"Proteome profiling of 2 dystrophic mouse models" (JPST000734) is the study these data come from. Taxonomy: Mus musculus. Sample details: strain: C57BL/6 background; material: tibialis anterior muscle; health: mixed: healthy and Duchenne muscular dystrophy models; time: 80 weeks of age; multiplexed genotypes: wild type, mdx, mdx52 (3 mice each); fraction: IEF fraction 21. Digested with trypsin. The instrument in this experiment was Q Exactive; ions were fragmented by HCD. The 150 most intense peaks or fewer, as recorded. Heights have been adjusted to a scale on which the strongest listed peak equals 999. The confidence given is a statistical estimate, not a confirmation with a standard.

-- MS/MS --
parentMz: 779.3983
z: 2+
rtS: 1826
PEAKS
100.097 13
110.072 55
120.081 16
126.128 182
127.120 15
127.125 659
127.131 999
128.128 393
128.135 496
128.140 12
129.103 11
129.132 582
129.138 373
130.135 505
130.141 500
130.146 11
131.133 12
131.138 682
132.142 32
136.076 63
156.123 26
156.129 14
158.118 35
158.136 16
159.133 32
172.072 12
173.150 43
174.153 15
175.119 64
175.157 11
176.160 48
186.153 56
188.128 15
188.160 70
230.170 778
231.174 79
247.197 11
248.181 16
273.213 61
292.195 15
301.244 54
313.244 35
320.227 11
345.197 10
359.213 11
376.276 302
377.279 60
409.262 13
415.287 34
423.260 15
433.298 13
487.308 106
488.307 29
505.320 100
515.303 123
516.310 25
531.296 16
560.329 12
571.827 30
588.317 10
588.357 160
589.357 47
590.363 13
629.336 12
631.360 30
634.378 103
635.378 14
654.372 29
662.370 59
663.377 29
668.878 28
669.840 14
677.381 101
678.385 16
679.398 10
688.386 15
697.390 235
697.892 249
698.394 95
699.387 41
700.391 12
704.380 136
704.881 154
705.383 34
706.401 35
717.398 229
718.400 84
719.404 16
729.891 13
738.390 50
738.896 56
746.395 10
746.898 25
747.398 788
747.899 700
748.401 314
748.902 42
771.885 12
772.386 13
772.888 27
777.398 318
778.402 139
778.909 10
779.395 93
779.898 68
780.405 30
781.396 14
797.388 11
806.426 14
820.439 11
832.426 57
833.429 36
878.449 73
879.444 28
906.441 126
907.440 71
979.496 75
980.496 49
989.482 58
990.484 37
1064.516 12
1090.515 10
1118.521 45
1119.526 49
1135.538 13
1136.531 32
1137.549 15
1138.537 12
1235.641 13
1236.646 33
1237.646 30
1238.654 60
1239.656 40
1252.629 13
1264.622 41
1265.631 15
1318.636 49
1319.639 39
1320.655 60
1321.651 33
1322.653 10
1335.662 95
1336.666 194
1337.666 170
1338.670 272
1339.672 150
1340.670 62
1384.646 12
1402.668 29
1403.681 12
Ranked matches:
#1 [TMT6plex]-GK[Succinyl]FDEM[Oxidation]EK[TMT6plex] [very likely, 90%]
Chemical formula: C62[13C]8H110N12[15N]2O23S | Calculated mass: 1556.7798 Da | Bonds covered: 6 of 7 | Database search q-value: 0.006 | Protein match: Nexilin (Nexn, Q7TPW1) | Order taken from the database: G1-K2
Labelled peaks: 376.276 y1, 505.320 y2, 781.396 y4, 515.303 b2, 662.370 b3, 777.398 b4, 906.441 b5, 588.357 y3-CH4SO, 717.398 y4-CH4SO, 832.426 y5-CH4SO, 979.496 y6-CH4SO, 989.482 b6-CH4SO, 1118.521 b7-CH4SO, 487.308 a2, 634.378 a3, 878.449 a5, 747.398 p-CH4SO 2+, 779.395 p 2+, 120.081 imm. F, 230.170 tag ion, 126.128 reporter ion, 127.120 reporter ion, 127.125 reporter ion, 127.131 reporter ion, 128.128 reporter ion, 128.135 reporter ion, 128.140 reporter ion, 129.132 reporter ion, 129.138 reporter ion, 130.135 reporter ion, 130.141 reporter ion, 130.146 reporter ion, 131.133 reporter ion, 131.138 reporter ion, 132.142 reporter ion M+1, 231.174 tag ion M+1, 377.279 y1 M+1, 488.307 a2 M+1, 516.310 b2 M+1, 589.357 y3-CH4SO M+1, 590.363 y3-CH4SO M+2, 635.378 a3 M+1, 663.377 b3 M+1, 718.400 y4-CH4SO M+1, 719.404 y4-CH4SO M+2, 747.899 p-CH4SO 2+ M+1, 748.401 p-CH4SO 2+ M+2, 748.902 p-CH4SO 2+ M+3, 778.402 b4 M+1, 779.898 p 2+ M+1, 780.405 p 2+ M+2, 833.429 y5-CH4SO M+1, 879.444 a5 M+1, 907.440 b5 M+1, 980.496 y6-CH4SO M+1, 990.484 b6-CH4SO M+1, 1119.526 b7-CH4SO M+1